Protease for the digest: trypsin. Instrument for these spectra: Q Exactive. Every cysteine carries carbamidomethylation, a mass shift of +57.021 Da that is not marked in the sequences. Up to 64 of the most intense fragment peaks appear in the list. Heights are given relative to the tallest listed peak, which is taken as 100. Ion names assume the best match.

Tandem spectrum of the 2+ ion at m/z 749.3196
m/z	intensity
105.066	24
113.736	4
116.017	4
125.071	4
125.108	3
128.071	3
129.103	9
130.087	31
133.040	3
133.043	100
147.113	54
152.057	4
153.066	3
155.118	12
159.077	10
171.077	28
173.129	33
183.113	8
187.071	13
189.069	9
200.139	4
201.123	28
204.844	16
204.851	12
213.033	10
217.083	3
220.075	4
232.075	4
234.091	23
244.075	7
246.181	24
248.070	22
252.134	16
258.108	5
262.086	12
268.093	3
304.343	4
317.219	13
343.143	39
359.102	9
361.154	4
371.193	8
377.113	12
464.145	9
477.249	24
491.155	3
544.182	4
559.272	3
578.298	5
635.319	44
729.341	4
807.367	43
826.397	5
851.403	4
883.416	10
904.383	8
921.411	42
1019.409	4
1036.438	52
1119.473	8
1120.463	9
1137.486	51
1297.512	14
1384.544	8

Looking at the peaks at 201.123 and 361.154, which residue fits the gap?
Spacing 160.031 -> cysteine (C) with carbamidomethylation, residue mass 160.031.

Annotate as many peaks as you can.
  129.103 y1-H2O
  130.087 y1-NH3
  133.043 imm C(cam)
  147.113 y1
  159.077 int(GT)
  173.129 a2
  183.113 b2-H2O
  201.123 b2
  217.083 int(TD)
  220.075 int(SC-CO)
  232.075 int(CA)
  234.091 int(CT-CO)
  244.075 int(CT-H2O)
  246.181 y2
  248.070 int(SC)
  262.086 int(CT)
  317.219 y3
  343.143 b3-H2O
  359.102 int(CTD-H2O)
  361.154 b3
  377.113 int(CTD)
  464.145 int(SCTD)
  477.249 y4
  491.155 int(CTDN)
  578.298 y5
  635.319 y6
  807.367 y8
  904.383 y9-NH3
  921.411 y9
  1019.409 y10-NH3
  1036.438 y10
  1119.473 y11-H2O
  1120.463 y11-NH3
  1137.486 y11
  1297.512 y12
  1384.544 y13

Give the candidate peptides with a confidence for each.
#1 LSCTDNGDGTCAVK - confident, 99%

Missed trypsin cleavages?
There are none.

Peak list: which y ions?
y1, y2, y3, y4, y5, y6, y8, y9, y10, y11, y12 and y13.